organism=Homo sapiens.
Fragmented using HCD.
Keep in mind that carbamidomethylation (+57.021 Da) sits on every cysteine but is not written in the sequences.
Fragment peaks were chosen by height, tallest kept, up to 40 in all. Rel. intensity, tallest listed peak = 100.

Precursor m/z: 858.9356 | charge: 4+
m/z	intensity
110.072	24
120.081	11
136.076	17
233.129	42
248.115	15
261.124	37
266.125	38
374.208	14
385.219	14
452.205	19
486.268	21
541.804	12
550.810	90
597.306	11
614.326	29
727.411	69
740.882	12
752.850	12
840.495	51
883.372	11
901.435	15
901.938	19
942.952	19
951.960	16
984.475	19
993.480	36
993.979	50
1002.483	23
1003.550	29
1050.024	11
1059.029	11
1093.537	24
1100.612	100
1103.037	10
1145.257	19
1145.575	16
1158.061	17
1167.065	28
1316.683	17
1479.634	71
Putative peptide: GAHWTENSLGNSLHPTVTTISEPYIIQTHTK - almost certain
Molecular formula: C152H234N42O49
Theoretical neutral mass: 3431.7110 Da
Observed mass: 3431.713 Da
Fragment ions: 385.22: y3; 486.27: y4; 614.33: y5; 727.41: y6; 840.50: y7; 1003.55: y8; 1100.61: y9; 550.81: y9^2+; 1316.68: y11; 266.13: b3; 452.21: b4; 883.37: b8; 752.85: b14^2+; 901.44: b17^2+; 951.96: b18^2+; 1002.48: b19^2+; 1059.03: b20^2+; 1167.07: b22^2+; 541.80: y9-H2O^2+; 248.12: b3-H2O; 942.95: b18-H2O^2+; 993.48: b19-H2O^2+; 993.98: b19-NH3^2+; 1050.02: b20-H2O^2+; 1093.54: b21-H2O^2+; 1158.06: b22-H2O^2+; 233.13: internal-PY-CO; 261.12: internal-PY; 374.21: internal-PYI; 110.07: immonium H; 136.08: immonium Y; 901.94: b17^2+ isotope